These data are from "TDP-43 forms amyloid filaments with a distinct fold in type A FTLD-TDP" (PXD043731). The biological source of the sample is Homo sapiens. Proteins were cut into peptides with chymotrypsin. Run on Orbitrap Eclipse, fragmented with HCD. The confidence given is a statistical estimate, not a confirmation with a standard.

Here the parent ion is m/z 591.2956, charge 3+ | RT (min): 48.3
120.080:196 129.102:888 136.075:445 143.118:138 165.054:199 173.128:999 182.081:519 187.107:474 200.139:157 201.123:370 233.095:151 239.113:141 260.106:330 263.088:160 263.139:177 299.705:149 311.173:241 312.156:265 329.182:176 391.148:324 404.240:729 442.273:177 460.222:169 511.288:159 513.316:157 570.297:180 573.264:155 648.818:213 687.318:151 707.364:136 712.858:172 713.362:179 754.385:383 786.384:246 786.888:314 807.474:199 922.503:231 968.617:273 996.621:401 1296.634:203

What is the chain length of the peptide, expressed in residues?
Residues: 14.

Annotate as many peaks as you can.
136.08 -> immonium Y, 173.13 -> a2+, 182.08 -> y1+, 201.12 -> b2+, 404.24 -> y6++, 511.29 -> y8++, 513.32 -> internal DIRK, 648.82 -> y10++, 687.32 -> b6-CH4SO+, 712.86 -> y11++, 713.36 -> y11++ M+1, 754.39 -> y12-CH4SO++, 786.38 -> y12++, 786.89 -> b13-H2O++, 807.47 -> y6+, 922.50 -> y7+, 1296.63 -> y10+

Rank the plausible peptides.
1. SIM(+15.99)KC(+57.02)DVDIRKDLY [secure]

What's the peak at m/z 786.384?
m/z: 786.384 | Ion: y12++ | Description: the last 12 residues (MKCDVDIRKDLY), charge 2+

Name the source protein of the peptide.
Actin, cytoplasmic 2 (ACTG1, P63261), residues 281 to 294 (other genes whose proteins hold it: 2).

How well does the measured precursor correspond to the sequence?
The error is +0.3 ppm relative to the theoretical m/z of 591.2954.